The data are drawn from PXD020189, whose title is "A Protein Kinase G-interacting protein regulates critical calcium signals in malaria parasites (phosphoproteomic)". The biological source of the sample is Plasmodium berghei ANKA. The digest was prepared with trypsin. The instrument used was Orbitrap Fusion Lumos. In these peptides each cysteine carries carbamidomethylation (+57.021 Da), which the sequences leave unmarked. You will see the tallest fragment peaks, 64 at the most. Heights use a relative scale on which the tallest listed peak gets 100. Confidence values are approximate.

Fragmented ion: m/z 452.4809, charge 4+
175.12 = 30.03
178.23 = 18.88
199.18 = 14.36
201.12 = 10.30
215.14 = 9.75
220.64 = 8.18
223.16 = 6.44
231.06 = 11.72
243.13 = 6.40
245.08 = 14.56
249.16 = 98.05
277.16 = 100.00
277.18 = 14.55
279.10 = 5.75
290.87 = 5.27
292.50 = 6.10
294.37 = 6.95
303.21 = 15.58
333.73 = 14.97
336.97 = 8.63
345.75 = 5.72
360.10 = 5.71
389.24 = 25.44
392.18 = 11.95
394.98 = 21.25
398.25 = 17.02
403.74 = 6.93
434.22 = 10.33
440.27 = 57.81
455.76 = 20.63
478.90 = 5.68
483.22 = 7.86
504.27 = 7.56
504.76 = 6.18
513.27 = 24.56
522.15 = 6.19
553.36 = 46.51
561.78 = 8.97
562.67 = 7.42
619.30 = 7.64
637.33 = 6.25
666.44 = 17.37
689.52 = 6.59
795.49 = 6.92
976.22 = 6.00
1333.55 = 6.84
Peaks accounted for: 175.12 is y1, 215.14 is internal EI-CO, 220.64 is y3++, 231.06 is internal DD, 243.13 is internal EI, 245.08 is internal DE, 249.16 is a2, 277.16 is b2, 277.18 is y4++, 279.10 is internal YD, 303.21 is y2, 333.73 is y5++, 360.10 is internal DDE, 389.24 is y6-H2O++, 392.18 is internal IYD, 398.25 is y6++, 440.27 is y3, 455.76 is y7++, 504.27 is y8-H2O++, 504.76 is y8-NH3++, 513.27 is y8++, 553.36 is y4, 561.78 is y9-NH3++, 619.30 is y10-NH3++, 666.44 is y5, 795.49 is y6
Peptide call: YIIYDNDDEIIHKR
Match probability: 99%
Close rivals: none
PTMs: none
Precursor mass error: -0.2 ppm
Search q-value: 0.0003
Protein match: glutamate synthase (NADH) (PBANKA_1009500, A0A509AMP0)
Observed mass: 1805.894 Da